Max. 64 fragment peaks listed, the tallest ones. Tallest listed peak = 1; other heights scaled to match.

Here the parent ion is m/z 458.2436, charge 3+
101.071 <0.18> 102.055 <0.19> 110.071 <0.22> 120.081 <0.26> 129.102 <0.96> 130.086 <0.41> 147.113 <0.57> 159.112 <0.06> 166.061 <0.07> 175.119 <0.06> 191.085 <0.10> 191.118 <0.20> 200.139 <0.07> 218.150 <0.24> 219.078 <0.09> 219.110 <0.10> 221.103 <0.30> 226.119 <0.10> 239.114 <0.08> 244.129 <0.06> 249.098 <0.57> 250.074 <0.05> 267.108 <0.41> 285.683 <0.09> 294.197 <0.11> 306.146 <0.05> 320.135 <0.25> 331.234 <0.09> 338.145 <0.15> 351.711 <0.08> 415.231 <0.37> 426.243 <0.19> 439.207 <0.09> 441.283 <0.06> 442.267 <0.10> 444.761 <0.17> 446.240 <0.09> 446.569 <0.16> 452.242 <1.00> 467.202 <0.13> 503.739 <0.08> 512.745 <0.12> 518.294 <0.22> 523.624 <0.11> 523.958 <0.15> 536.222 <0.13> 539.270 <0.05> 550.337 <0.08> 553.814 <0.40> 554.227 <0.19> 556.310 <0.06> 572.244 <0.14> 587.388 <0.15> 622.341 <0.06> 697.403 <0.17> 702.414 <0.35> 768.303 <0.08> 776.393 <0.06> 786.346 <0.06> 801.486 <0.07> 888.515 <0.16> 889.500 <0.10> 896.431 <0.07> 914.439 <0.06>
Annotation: 147.113 = y1+ +K, 218.150 = y2+ +A, 331.234 = y3+ +I, 587.388 = y5+ +KQ, 294.197 = y5++, 702.414 = y6+ +D, 351.711 = y6++, 801.486 = y7+ +V, 888.515 = y8+ +S, 444.761 = y8++, 518.294 = y9++ +F, 553.814 = y10++ +A, 622.341 = y11++ +H, 415.231 = y11+++, 267.108 = b2+ +EH, 338.145 = b3+ +A, 572.244 = b5+ +FS, 786.346 = b7+ +VD, 914.439 = b8+ +K, 129.102 = y1-H2O+, 130.086 = y1-NH3+, 200.139 = y2-H2O+, 441.283 = y4-H2O+, 442.267 = y4-NH3+, 285.683 = y5-NH3++, 249.098 = b2-H2O+, 320.135 = b3-H2O+, 467.202 = b4-H2O+, 896.431 = b8-H2O+, 512.745 = b9-H2O++, 102.055 = a1+, 239.114 = a2+, 452.242 = parent-H2O+++, 191.118 = int. AF-CO, 219.110 = int. AF, 244.129 = int. DK, 306.146 = int. AFS, 101.071 = Q immonium, 110.071 = H immonium, 120.081 = F immonium
Best match: EHAFSVDKQIAK (near certain)
Modifications: none; Calculated monoisotopic mass: 1371.7147 Da; Bond coverage: 11 of 11; Measured neutral mass: 1371.709 Da; Cleavage: one end was not made by the enzyme; Order not shown by the fragments: none

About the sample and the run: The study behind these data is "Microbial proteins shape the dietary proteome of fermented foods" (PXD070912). Conditions of this sample: material: tempeh; extract: SDS lysate, S-Trap tryptic peptides. Protease for the digest: trypsin. MS2 spectra: HCD, acquired on Orbitrap Exploris 480.